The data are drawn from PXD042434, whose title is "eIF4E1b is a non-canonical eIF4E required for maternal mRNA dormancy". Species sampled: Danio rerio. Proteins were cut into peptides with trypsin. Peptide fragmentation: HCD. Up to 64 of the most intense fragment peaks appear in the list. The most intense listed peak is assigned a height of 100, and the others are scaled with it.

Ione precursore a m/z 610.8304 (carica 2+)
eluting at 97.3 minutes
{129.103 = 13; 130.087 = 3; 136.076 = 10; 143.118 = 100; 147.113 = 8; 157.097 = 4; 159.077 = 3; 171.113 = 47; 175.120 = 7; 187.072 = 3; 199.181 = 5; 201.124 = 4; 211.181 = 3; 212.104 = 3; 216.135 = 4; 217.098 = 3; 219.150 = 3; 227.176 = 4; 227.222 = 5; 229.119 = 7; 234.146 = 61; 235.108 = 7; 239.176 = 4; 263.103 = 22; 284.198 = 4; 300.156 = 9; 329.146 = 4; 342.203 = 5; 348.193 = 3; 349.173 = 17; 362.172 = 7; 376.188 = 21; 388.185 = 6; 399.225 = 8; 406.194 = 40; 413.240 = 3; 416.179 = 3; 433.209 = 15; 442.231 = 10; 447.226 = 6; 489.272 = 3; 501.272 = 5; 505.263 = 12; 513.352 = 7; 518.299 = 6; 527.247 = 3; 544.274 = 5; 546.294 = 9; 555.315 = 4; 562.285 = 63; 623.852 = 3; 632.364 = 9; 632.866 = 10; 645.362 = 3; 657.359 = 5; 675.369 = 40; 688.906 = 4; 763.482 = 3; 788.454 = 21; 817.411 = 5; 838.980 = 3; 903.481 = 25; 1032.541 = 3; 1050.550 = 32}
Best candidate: AVFDLLGVGN[Deamidated]SK, 99%
Calculated monoisotopic mass: 1219.6449 Da | Precursor mass error: +1.1 ppm | Matched intensity: 82% | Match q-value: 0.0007 | From protein: Uncharacterized protein si:ch1073-263o8.2 isoform X1 (si:ch1073-263o8.2, A0AB32TAB8) | Position in protein: 1304-1315 | Protein's organism: Danio rerio | Neutral mass: 1219.646 Da | Order taken from the database: A1-V2
Labelled peaks: [(129.103, "y1-H2O"), (130.087, "y1-NH3"), (143.118, "a2"), (147.113, "y1"), (157.097, "int(GV)"), (171.113, "b2"), (199.181, "int(LL-CO)"), (201.124, "int(DL-CO)"), (216.135, "y2-H2O"), (227.176, "int(LL)"), (229.119, "int(DL)"), (234.146, "y2"), (235.108, "int(FD-CO)"), (263.103, "int(FD)"), (284.198, "int(LLG)"), (329.146, "int(GVGN[Deamidated])"), (342.203, "int(DLL)"), (349.173, "y3"), (362.172, "int(VFD)"), (376.188, "int(FDL)"), (388.185, "y4-H2O"), (399.225, "int(DLLG)"), (406.194, "y4"), (433.209, "b4"), (489.272, "int(FDLL)"), (505.263, "y5"), (518.299, "a5"), (544.274, "y6-H2O"), (546.294, "b5"), (562.285, "y6"), (657.359, "y7-H2O"), (675.369, "y7"), (788.454, "y8"), (903.481, "y9"), (1032.541, "y10-H2O"), (1050.550, "y10")]